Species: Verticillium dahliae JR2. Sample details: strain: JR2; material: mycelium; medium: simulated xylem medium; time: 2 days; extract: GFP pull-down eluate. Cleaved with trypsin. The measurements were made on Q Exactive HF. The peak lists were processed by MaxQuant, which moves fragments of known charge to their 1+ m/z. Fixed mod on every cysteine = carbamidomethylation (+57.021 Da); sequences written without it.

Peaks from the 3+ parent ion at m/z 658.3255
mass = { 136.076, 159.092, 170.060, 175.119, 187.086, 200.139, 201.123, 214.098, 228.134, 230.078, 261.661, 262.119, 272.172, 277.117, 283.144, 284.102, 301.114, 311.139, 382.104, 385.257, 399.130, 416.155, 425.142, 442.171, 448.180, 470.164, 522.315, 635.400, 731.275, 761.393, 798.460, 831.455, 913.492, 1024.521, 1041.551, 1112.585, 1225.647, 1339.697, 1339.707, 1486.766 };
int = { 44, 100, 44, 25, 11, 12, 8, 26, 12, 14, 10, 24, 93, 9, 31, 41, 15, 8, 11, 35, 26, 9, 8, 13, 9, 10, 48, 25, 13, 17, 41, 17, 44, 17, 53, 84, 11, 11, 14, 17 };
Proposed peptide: WNDAFNLAQDYLHIPR (near certain, 99%)
Modified residues: none | Formula: C91H129N25O25 | Calculated monoisotopic mass: 1971.9591 Da | Matched intensity: 80% | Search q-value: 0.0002 | Observed mass: 1971.955 Da | Specificity: one end was not made by the enzyme | Order taken from the database: W1-D3
Fragment annotation:
175.119,y1
272.172,y2
385.257,y3
522.315,y4
261.661,y4 2+
635.400,y5
798.460,y6
913.492,y7
1041.551,y8
1112.585,y9
1225.647,y10
1339.707,y11
1486.766,y12
416.155,b3
1024.521,y8-NH3
284.102,b2-NH3
399.130,b3-NH3
470.164,b4-NH3
731.275,b6-NH3
200.139,internal NL-CO
228.134,internal NL
230.078,internal ND
262.119,internal FN
301.114,internal NDA
448.180,internal NDAF
136.076,Y immonium
159.092,W immonium